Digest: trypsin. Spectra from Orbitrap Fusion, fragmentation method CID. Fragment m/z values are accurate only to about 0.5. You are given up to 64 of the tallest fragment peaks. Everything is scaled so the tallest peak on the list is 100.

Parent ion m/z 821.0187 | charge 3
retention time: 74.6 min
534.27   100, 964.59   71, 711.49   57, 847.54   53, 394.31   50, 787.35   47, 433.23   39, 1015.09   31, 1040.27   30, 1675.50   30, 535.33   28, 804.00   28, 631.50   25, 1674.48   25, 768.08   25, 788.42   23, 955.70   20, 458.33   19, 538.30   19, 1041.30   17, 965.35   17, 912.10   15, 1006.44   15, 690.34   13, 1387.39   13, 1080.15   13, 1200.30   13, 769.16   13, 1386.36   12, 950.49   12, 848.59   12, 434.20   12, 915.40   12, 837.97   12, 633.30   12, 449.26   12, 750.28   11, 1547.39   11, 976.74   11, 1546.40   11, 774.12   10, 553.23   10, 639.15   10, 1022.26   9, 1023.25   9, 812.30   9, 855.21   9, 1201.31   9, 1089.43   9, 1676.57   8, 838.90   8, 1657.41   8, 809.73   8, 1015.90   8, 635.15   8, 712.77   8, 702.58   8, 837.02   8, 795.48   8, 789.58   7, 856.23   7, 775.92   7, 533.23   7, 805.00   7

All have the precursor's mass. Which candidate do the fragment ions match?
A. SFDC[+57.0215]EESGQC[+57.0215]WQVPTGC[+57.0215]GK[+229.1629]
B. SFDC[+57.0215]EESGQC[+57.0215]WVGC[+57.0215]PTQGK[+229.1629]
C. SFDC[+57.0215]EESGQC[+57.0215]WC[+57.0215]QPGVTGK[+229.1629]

Pick C, SFDC[+57.0215]EESGQC[+57.0215]WC[+57.0215]QPGVTGK[+229.1629].

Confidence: 0.99
Interpreted peaks: {"433.23": "y2", "534.27": "y3", "633.30": "y4", "690.34": "y5", "787.35": "y6", "394.31": "y6^2+", "915.40": "y7", "458.33": "y7^2+", "538.30": "y8^2+", "631.50": "y9^2+", "711.49": "y10^2+", "804.00": "y12^2+", "847.54": "y13^2+", "976.74": "y15^2+", "639.15": "b5", "768.08": "b6", "855.21": "b7", "1040.27": "b9", "1200.30": "b10", "1386.36": "b11", "1546.40": "b12", "774.12": "b12^2+", "1674.48": "b13", "837.97": "b13^2+", "964.59": "b16^2+", "1015.09": "b17^2+", "1022.26": "b9-H2O", "1657.41": "b13-NH3", "912.10": "y14^2+ or b8", "434.20": "y2 isotope", "535.33": "y3 isotope", "769.16": "b6 isotope", "788.42": "y6 isotope", "1041.30": "b9 isotope", "1201.31": "b10 isotope", "1387.39": "b11 isotope", "1547.39": "b12 isotope", "1675.50": "b13 isotope"}